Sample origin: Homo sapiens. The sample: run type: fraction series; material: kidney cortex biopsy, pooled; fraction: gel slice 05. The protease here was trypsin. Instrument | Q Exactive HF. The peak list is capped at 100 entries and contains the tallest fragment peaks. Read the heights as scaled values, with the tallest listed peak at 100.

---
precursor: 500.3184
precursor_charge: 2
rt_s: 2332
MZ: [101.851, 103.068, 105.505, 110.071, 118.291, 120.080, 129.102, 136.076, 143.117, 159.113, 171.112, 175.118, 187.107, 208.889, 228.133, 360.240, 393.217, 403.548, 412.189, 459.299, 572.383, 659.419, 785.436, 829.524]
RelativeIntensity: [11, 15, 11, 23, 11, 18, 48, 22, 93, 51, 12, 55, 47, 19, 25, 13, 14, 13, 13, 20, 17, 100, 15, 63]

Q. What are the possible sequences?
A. GLGLSIVGKR
Reliability: 0.99

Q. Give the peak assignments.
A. 143.117 (a2), 171.112 (b2), 175.118 (y1), 228.133 (b3), 360.240 (y3), 459.299 (y4), 572.383 (y5), 659.419 (y6), 829.524 (y8)